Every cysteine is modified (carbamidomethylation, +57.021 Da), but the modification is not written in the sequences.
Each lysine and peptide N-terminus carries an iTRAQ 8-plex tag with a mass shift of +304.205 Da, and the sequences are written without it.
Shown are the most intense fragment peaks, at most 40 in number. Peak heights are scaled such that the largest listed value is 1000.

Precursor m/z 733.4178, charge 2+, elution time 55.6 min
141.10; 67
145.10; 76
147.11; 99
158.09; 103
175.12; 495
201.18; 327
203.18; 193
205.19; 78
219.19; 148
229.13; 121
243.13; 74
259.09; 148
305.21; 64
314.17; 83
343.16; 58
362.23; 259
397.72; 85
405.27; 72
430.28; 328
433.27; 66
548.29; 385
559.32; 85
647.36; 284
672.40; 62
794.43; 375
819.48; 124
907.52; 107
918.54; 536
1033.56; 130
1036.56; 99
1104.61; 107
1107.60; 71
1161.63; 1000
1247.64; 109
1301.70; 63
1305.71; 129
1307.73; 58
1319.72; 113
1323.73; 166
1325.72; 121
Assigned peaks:
158.09: y1-17
175.12: y1
229.13: y2-17
243.13: internal LE
305.21: tag ion
314.17: internal LEA
362.23: b1
405.27: a2
430.28: y4
433.27: b2
548.29: b3
559.32: y5
647.36: b4
672.40: y6
794.43: b5
819.48: y7
907.52: b6
918.54: y8
1033.56: y9
1036.56: b7
1104.61: y10
1107.60: b8
Top candidate: GADVFLEALAR (very high)
Monoisotopic mass: 1464.8243 Da; Matched intensity: 57%; Cleavages seen: 9 of 10; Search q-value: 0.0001; Observed mass: 1464.821 Da

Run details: Organism: Capra hircus. Sample details: strain: Anhui white goat; material: ovary; itraq mix: prepubertal and pubertal ovaries. Enzyme used for proteolysis: trypsin. Acquired on Q Exactive HF.